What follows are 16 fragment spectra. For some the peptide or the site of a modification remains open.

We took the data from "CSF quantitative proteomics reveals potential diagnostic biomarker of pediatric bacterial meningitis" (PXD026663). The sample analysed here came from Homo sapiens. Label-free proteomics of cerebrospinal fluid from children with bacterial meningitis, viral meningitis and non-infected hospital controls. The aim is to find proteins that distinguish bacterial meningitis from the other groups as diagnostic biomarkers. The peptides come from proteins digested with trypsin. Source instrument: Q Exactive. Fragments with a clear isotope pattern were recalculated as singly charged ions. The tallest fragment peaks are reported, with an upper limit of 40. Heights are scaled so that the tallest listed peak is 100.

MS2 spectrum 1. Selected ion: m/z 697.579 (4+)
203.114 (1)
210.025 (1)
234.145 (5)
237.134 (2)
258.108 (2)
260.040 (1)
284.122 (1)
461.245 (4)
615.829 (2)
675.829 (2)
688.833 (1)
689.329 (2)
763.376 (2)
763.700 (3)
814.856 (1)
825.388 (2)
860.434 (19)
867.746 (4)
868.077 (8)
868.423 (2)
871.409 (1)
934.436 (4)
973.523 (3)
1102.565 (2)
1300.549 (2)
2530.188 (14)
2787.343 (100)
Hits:
#1 GEAGGQAEAREN[Deamidated]GEEAKELPGETLESK	more likely than not
Precursor neutral mass: 2786.287 Da
Fragment ions: y8+ 860.434; y24+ 2530.188; y25+++ iso1 868.077; y2+ 234.145; y25+++ 867.746; y9+ 973.523; y10+ 1102.565; y7+ 763.376; b3+ 258.108; y6-NH3+ 689.329; y11++ 615.829; internal PGE 284.122

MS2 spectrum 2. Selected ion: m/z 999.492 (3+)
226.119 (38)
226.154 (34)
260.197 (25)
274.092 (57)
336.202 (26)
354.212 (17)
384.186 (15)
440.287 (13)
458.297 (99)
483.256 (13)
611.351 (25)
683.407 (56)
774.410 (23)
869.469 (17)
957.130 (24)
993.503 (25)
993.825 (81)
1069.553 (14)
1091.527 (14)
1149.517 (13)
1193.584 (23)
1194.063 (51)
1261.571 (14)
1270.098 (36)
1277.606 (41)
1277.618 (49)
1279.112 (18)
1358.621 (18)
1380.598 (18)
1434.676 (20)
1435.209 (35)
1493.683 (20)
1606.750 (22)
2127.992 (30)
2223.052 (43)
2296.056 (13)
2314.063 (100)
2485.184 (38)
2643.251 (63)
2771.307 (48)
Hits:
#1 KPQSAVYSTGSNGILLC[Carbamidomethyl]EAEGEPQPTIK with a sodium ion in place of a proton (+21.982 Da) (unlocalised)	highly likely
Organism: Homo sapiens
Precursor neutral mass: 2995.454 Da
Fragment ions: b22+ 2314.063; y4+ 458.297; parent-NH3+++ 993.825; y25+ 2643.251; y6+ 683.407; b13+ 1277.618; y26+ 2771.307; y21+ 2223.052; y23+ 2485.184; internal PQ 226.119; b24++ 1270.098; b2+ 226.154; b20+ 2127.992; b3-H2O+ 336.202; y2+ 260.197; b6+ 611.351; b7+ 774.410; y14+ 1606.750; y13+ 1493.683; y27++ 1434.676; y12+ 1380.598; y8+ 869.469; b3+ 354.212; internal PQSA 384.186; y10+ 1069.553; b24-NH3++ 1261.571; y4-H2O+ 440.287; b22-H2O+ 2296.056; internal PQSAV 483.256

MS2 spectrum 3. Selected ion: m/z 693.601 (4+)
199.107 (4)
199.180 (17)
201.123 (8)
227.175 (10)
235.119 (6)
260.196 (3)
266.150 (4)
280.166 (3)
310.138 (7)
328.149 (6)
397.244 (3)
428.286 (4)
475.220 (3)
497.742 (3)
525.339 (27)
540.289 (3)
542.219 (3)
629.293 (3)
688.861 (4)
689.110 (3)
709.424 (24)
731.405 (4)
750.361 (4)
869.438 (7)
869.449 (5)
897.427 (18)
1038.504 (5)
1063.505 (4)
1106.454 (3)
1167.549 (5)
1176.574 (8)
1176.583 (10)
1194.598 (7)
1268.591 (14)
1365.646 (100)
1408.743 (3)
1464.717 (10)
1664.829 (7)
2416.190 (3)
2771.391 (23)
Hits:
#1 LLEPHC[Carbamidomethyl]FPLSLVPTEFC[Carbamidomethyl]PSPPALK + a sodium ion in place of a proton (+21.982 Da) (site open)	highly likely
Organism: Homo sapiens
Precursor neutral mass: 2770.375 Da
Fragment ions: y12+ 1365.646; y5+ 525.339; y7+ 709.424; parent+ 2771.391; b7+ 897.427; a2+ 199.180; y11+ 1268.591; b2+ 227.175; y13+ 1464.717; b10-H2O+ 1176.583; internal LS 201.123; y15+ 1664.829; b15-H2O++ 869.438; b10+ 1194.598; internal PH 235.119; y8+ 869.449; y10+ 1167.549; internal PT 199.107; y4+ 428.286; b6+ 750.361; internal PPA 266.150; y21+ 2416.190; b8++ 497.742; y2+ 260.196; internal SLVP 397.244; internal PHC[Carbamidomethyl]F 542.219

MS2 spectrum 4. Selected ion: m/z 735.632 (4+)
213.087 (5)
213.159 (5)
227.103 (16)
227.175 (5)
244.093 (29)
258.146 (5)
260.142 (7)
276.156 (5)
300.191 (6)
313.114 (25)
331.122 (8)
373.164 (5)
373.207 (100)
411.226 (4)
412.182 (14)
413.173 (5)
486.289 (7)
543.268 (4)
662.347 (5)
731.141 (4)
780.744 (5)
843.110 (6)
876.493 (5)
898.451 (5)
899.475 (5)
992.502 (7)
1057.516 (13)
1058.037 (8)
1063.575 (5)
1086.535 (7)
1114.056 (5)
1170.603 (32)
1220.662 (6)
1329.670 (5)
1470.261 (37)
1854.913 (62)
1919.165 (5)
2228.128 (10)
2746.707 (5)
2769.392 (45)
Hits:
#1 AVDQSVLLMKPDAELSASSVYNLLPEK + a sodium ion in place of a proton (+21.982 Da) (site open)	about even
Precursor neutral mass: 2938.499 Da
Fragment ions: y3+ 373.207; y17+ 1854.913; y25+ 2769.392; parent++ 1470.261; y21++ 1170.603; internal DQ 244.093; internal DQS-H2O 313.114; internal PE 227.103; y19++ 1057.516; internal DQS 331.122; internal MK 260.142; y4+ 486.289; y5++ 300.191; y11+ 1220.662; y2+ 276.156; b21++ 1114.056; y21+++ 780.744; y7+ 876.493; a3+ 258.146; internal LL 227.175; internal VL 213.159; parent-H2O++++ 731.141

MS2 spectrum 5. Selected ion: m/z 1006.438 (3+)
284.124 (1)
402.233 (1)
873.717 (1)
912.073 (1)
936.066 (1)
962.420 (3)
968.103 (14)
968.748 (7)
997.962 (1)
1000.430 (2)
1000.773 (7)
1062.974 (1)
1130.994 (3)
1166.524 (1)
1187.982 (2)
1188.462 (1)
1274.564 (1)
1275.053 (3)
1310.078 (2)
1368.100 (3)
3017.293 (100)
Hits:
#1 DPADASEAHESSSRGEAGAPGEEDIQGPTK with a sodium ion in place of a proton (+21.982 Da); the site is not settled	about even
Precursor neutral mass: 3016.292 Da
Fragment ions: parent+ 3017.293; parent-NH3+++ 1000.773; y22++ 1130.994; b24++ 1187.982; parent-H2O+++ 1000.430; y26++ 1310.078; y23++ 1166.524; b3+ 284.124; y4+ 402.233; y20++ 997.962; y25++ 1274.564

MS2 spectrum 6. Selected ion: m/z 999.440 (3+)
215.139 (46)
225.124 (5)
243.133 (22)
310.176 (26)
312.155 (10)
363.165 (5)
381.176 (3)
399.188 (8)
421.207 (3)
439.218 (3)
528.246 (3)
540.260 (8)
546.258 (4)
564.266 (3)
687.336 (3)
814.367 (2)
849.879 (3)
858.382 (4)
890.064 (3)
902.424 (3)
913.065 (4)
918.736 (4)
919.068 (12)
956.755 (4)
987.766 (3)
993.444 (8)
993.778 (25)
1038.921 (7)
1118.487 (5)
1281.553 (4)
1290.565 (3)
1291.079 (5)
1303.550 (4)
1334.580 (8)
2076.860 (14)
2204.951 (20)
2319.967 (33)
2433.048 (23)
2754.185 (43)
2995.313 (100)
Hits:
#1 ELSSFIDKGQELC[Carbamidomethyl]ADYSENTFTEYK plus a sodium ion in place of a proton (+21.982 Da), site not determined	highly likely
Organism: Homo sapiens
Precursor neutral mass: 2995.298 Da
Fragment ions: a2+ 215.139; y23+ 2754.185; y19+ 2319.967; y2+ 310.176; parent-NH3+++ 993.778; y20+ 2433.048; b2+ 243.133; y18+ 2204.951; y17+ 2076.860; y23+++ iso1 919.068; b3-H2O+ 312.155; parent-H2O+++ 993.444; b4-H2O+ 399.188; y4+ 540.260; y17++ 1038.921; y9+ 1118.487; b2-H2O+ 225.124; internal NTF 363.165; y23+++ 918.736; y10+ 1281.553; b5-H2O+ 546.258; b15++ 858.382; y7+ 902.424; y5+ 687.336; y21++ 1290.565; b5+ 564.266; b15-NH3++ 849.879; y3+ 439.218; y3-H2O+ 421.207

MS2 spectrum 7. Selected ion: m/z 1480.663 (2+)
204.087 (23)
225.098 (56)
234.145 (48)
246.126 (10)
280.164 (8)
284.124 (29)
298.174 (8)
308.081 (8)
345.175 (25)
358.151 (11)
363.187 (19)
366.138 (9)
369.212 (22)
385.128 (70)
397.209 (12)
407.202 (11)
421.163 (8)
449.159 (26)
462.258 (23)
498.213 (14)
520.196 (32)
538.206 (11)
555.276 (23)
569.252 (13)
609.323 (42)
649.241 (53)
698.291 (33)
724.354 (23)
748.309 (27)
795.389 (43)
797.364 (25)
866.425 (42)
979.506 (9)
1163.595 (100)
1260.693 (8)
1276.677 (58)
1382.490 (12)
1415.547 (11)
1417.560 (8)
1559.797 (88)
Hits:
#1 EDSPATFYC[Carbamidomethyl]ISM[Oxidation]QWFREWESFVK at M+1	about even
Precursor neutral mass: 2959.311 Da (M+1 peak)
Fragment ions: y6+ 795.389; y5+ 609.323; b7+ 748.309

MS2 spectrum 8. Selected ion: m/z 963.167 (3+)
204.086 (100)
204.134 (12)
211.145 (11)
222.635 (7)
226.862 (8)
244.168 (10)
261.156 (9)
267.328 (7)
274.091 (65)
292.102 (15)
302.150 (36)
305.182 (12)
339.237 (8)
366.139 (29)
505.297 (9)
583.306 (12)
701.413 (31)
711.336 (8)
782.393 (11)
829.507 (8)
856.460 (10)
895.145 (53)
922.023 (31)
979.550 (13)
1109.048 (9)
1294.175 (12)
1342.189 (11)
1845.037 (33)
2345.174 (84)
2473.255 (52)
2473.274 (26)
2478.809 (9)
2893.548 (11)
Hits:
#1 GFPIKEDFLEQSEQLFGAKPVSLTGK with a sodium ion in place of a proton (+21.982 Da) (unlocalised)	about even
Precursor neutral mass: 2886.479 Da
Fragment ions: y21+ 2345.174; y22+ 2473.255; b3+ 302.150; y7+ 701.413; y3+ 305.182; internal PIKED 583.306; y2+ 204.134; y24++ 1342.189; y16++ 856.460; y5+ 505.297; y8+ 829.507; internal PIK 339.237

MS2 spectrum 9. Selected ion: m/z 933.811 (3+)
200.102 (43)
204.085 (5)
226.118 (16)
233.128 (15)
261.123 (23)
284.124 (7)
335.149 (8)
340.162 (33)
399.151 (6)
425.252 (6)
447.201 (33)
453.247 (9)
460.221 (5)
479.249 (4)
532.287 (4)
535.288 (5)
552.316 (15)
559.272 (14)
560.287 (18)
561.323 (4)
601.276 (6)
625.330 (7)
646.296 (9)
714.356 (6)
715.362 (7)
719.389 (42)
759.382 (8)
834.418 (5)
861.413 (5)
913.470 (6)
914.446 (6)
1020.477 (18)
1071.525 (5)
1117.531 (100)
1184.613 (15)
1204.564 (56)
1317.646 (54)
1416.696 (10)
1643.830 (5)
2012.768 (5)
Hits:
#1 [Carbamidomethyl]-AAPYWITAPQNLVLSPGEDGTLIC[Carbamidomethyl]R	more likely than not
Precursor neutral mass: 2798.411 Da
Fragment ions: y10+ 1117.531; y11+ 1204.564; y12+ 1317.646; b2+ 200.102; y6+ 719.389; internal PYW 447.201; internal PQN 340.162; internal PY 261.123; y9+ 1020.477; internal PYWI 560.287; internal PQ 226.118; internal PQNLV 552.316; internal PY-CO 233.128; y10++ 559.272; y13+ 1416.696; internal PQNL 453.247; b5+ 646.296; b6+ 759.382; y2+ 335.149; internal PGE 284.124; internal PGED 399.151; b8-H2O+ 913.470; y15+ 1643.830; b4+ 460.221; y7+ 834.418; y4+ 561.323

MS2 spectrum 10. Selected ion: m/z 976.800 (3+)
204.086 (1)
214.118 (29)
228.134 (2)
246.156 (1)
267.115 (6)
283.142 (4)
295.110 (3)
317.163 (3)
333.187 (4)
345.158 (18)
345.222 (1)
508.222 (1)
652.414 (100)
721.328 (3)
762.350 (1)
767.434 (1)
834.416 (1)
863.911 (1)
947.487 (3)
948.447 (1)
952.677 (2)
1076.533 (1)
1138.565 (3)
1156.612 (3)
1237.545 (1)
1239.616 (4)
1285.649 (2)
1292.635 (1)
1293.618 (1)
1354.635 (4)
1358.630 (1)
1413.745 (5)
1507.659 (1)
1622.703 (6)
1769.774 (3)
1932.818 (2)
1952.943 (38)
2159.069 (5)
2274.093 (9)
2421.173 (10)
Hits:
#1 NVMYFN[Deamidated]GNSDASTIKENQFDPPIVAR	highly likely
Backbone bonds with an ion: 12 of 25
Organism: Homo sapiens
Precursor neutral mass: 2927.378 Da
Fragment ions: y6+ 652.414; b2+ 214.118; b3+ 345.158; y22+ 2421.173; y21+ 2274.093; internal MY-CO 267.115; y20+ 2159.069; y12+ 1413.745; a3+ 317.163; internal MY 295.110; y10+ 1156.612; y11+ 1285.649; y3+ 345.222; y2+ 246.156; y7+ 767.434; b4+ 508.222

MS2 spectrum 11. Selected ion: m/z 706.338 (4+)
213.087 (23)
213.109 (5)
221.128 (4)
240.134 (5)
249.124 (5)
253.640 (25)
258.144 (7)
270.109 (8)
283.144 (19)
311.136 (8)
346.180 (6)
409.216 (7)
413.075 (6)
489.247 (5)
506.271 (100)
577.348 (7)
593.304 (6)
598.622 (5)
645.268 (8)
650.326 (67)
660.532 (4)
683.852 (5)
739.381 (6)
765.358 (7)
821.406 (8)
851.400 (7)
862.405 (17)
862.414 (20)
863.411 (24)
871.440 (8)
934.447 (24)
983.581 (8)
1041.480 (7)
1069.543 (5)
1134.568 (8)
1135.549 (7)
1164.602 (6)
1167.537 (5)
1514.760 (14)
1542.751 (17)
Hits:
#1 YFK[Carbamidomethyl]P[Oxidation]GMPFDLMVFVTNPDGSPAYR	less likely
#2 [Carbamidomethyl]-YFKPGM[Oxidation]PFDLMVFVTNPDGSPAYR	less likely
#3 YFK[Carbamidomethyl]PGM[Oxidation]PFDLMVFVTNPDGSPAYR	less likely
The site of the modification is ambiguous.
Precursor neutral mass: 2821.323 Da
Fragment ions (top candidate): y4+ 506.271; y6+ 650.326; y4++ 253.640; internal PD 213.087; a2+ 283.144; y8+ 862.405; internal PDG 270.109; b2+ 311.136; y7+ 765.358; y3+ 409.216; b8+ 1041.480; y5+ 593.304; y4-NH3+ 489.247

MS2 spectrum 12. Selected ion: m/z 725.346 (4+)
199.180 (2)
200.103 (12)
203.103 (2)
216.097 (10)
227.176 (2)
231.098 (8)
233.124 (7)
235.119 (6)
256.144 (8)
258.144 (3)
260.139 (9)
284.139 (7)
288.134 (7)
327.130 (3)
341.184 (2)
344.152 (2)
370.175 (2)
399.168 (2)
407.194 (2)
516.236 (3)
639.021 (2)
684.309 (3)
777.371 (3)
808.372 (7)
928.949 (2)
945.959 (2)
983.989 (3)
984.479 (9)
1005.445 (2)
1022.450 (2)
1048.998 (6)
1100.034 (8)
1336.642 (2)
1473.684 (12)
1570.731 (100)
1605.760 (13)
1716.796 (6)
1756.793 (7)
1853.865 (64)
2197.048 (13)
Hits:
#1 SGAQATWTELPWPHEK[Carbamidomethyl]VDGALC[Carbamidomethyl]MEK	less likely
#2 SGAQATWTELPWPHE[Carbamidomethyl]KVDGALC[Carbamidomethyl]MEK	less likely
#3 SGAQATWTELPWPH[Carbamidomethyl]EKVDGALC[Carbamidomethyl]MEK	less likely
The site of the modification is ambiguous.
Precursor neutral mass: 2897.355 Da
Fragment ions (top candidate): y13+ 1570.731; y15+ 1853.865; y18+ 2197.048; y12+ 1473.684; internal AQ 200.103; b3+ 216.097; internal TW-CO 260.139; internal TE 231.098; internal PW-CO 256.144; internal TW 288.134; y14+ 1756.793; y7+ 808.372; internal PW 284.139; internal PH 235.119; y2-H2O+ 258.144; b6+ 516.236; y16++ 983.989; b4-NH3+ 327.130; y13-NH3++ 777.371; b7-H2O+ 684.309; internal TE-CO 203.103; y9-NH3+ 1005.445; y9+ 1022.450; y3+ 407.194; b4+ 344.152; y11+ 1336.642

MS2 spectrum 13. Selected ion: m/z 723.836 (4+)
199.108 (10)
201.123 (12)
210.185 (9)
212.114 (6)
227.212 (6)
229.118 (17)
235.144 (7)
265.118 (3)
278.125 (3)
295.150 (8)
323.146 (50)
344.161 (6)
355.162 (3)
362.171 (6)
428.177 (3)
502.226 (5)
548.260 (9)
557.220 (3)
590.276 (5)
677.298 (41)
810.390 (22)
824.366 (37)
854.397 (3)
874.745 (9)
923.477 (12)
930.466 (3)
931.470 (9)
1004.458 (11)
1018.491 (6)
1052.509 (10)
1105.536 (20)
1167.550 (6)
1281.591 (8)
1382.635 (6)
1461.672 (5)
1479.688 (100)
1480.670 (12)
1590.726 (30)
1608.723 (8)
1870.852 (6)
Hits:
#1 [Carbamidomethyl]-HQPQEFPTYVEPTNDEIC[Carbamidomethyl]EAFRK	about even
#2 H[Carbamidomethyl]QPQEFPTYVEPTNDEIC[Carbamidomethyl]EAFRK	less likely
The site of the modification is ambiguous.
Precursor neutral mass: 2891.315 Da
Fragment ions (top candidate): y12+ 1479.688; b2+ 323.146; b5+ 677.298; b6+ 824.366; y13-H2O+ 1590.726; y6+ 810.390; internal VE 229.118; y7+ 923.477; internal VE-CO 201.123; b8-H2O+ 1004.458; internal PT 199.108; y8+ 1052.509; b4+ 548.260; y10+ 1281.591; y13+ 1608.723; a2+ 295.150; internal PTY 362.171; y15+ 1870.852; y11+ 1382.635; y9+ 1167.550; internal PTY-H2O 344.161; y12-H2O+ 1461.672; internal PTYVE 590.276; internal PQEF 502.226; y14++ 854.397; internal PQE 355.162; internal TY 265.118; internal PTND 428.177; internal PTNDE 557.220

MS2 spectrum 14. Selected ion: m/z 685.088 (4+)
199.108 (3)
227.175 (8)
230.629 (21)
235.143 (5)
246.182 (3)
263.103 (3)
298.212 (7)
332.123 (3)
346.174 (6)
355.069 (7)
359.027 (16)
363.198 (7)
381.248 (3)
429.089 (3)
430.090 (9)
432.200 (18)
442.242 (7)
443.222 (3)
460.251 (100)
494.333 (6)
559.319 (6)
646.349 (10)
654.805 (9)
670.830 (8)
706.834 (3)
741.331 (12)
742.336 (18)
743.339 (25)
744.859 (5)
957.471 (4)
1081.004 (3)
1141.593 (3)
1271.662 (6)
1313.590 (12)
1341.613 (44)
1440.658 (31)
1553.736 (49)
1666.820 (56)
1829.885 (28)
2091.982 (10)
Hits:
#1 [Carbamidomethyl]-YVSHFETEGPHVLLYFDSVPTSR	less likely
Precursor neutral mass: 2736.323 Da
Fragment ions: y4+ 460.251; b14+ 1666.820; b13+ 1553.736; b12+ 1440.658; b15+ 1829.885; y4++ 230.629; b17+ 2091.982; y6+ 646.349; internal LL 227.175; y3+ 363.198; y4-H2O+ 442.242; y5+ 559.319; y3-NH3+ 346.174; internal FD 263.103; b18-H2O++ 1081.004; internal PT 199.108; y4-NH3+ 443.222

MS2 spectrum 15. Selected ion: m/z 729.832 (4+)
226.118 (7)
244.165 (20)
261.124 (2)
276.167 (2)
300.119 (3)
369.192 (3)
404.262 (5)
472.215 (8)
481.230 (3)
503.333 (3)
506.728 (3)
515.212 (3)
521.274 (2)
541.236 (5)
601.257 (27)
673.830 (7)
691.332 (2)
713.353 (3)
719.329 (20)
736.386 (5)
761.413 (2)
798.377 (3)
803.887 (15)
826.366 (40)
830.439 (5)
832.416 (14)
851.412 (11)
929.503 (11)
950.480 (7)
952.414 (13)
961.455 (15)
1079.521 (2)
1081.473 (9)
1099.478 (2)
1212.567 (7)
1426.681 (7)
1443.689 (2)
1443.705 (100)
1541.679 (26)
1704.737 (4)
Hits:
#1 ERADEPQWSLYPSDSQVS[Phospho]EEVKTR	highly likely
Backbone bonds with an ion: 11 of 23
Organism: Homo sapiens
Precursor neutral mass: 2915.299 Da
Fragment ions: y13-H3PO4+ 1443.705; b7+ 826.366; b5+ 601.257; y13+ 1541.679; y14-H3PO4++ 803.887; y8-H3PO4+ 929.503; b9-H2O+ 1081.473; b4+ 472.215; internal PQ 226.118; y12-H3PO4++ 673.830; b10+ 1212.567; b9-H2O++ 541.236; y3+ 404.262; y7-H3PO4+ 830.439; y14+ 1704.737; a7+ 798.377; internal PSD 300.119; b8++ 506.728; internal PSDSQ 515.212; y4+ 503.333; y6+ 761.413; b9+ 1099.478; y2+ 276.167; internal YP 261.124

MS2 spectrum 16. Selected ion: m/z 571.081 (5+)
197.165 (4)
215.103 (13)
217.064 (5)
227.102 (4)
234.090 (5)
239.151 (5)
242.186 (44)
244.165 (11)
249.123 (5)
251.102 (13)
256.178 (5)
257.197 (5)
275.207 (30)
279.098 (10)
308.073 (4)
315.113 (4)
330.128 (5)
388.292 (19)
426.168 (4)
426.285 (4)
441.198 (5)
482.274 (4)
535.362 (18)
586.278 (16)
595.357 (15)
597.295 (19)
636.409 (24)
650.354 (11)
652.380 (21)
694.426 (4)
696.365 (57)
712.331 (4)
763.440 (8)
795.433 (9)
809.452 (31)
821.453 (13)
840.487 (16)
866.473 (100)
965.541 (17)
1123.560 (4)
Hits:
#1 [Carbamidomethyl]-LVRPEVDVM[Oxidation]C[Carbamidomethyl]TAFHDNEETFLKK	less likely
#2 LVRPEVD[Carbamidomethyl]VM[Oxidation]C[Carbamidomethyl]TAFHDNEETFLKK	less likely
The site of the modification is ambiguous.
Precursor neutral mass: 2850.369 Da
Fragment ions (top candidate): b7+ 866.473; a2+ 242.186; y2+ 275.207; y5+ 636.409; b5+ 652.380; y3+ 388.292; y4+ 535.362; b8+ 965.541; internal VD 215.103; internal PEVD 441.198; y2-H2O+ 257.197; internal VR 256.178; internal TF 249.123; y9+ 1123.560; internal M[Oxidation]C[Carbamidomethyl] 308.073; b3+ 426.285; internal PE 227.102; internal VRPE 482.274